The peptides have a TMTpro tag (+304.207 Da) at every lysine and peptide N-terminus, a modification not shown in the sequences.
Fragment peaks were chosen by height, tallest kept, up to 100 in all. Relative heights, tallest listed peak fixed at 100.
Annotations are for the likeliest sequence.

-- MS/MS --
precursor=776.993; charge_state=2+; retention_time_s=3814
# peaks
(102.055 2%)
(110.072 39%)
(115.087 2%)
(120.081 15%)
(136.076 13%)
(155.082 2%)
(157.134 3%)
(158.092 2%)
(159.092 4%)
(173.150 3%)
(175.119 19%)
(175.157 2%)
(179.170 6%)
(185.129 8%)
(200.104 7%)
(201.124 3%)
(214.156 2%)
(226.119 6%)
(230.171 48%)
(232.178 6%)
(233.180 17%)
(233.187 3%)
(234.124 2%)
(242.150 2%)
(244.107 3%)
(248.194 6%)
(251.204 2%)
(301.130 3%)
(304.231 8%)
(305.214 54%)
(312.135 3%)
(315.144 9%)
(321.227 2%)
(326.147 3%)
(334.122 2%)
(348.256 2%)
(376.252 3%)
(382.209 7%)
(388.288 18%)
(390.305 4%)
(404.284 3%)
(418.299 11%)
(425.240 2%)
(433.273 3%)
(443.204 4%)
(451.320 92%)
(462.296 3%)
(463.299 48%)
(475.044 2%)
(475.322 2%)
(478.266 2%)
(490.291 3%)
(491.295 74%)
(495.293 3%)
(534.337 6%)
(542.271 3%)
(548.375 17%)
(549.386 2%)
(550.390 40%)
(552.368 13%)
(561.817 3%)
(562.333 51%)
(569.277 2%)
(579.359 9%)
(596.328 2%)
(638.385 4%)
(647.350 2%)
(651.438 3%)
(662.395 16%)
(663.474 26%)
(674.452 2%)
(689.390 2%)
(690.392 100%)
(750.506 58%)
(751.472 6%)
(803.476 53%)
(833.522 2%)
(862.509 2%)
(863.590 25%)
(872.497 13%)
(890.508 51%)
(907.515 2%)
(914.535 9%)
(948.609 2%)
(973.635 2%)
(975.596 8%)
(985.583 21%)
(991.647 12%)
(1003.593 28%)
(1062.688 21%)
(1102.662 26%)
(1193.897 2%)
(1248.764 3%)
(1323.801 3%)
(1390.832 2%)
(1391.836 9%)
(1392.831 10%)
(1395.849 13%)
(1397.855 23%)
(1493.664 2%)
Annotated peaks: W immonium at 159.092, int(AQ) at 200.104, int(IS) at 201.124, int(QI-CO) at 214.156, int(QI) at 242.150, cleaved tag at 305.214, y1 at 451.320, a1 at 463.299, b1 at 491.295, a2 at 534.337, y2 at 550.390, b2 at 562.333, a3 at 662.395, y3 at 663.474, b3 at 690.392, y4 at 750.506, b4 at 803.476, a5 at 862.509, y5 at 863.590, b5-H2O at 872.497, b5 at 890.508, y6-H2O at 973.635, a6 at 975.596, b6-H2O at 985.583, y6 at 991.647, b6 at 1003.593, y7 at 1062.688, b7 at 1102.662
Proposed peptide: WAQISLVK
P(correct): 0.99
Mods: only the fixed ones; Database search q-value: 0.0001; Protein match: Lysosomal alpha-mannosidase (Man2b1, O09159); Location: 676-683; Measured neutral mass: 1551.971 Da; Order not shown by the fragments: none

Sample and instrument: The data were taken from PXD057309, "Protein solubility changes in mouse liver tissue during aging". Taxon: Mus musculus. The study examines how protein solubility changes in mouse liver with age, profiling soluble and insoluble (insolubilome) protein fractions. Liver tissue fractions from mice of different ages were TMT 18-plex labelled, pooled and fractionated, so each run holds all conditions. Sample conditions: run type: fraction series; material: liver; fraction: 15. Cleavage enzyme: trypsin. The spectra come from Orbitrap Exploris 480, and fragmentation was by HCD.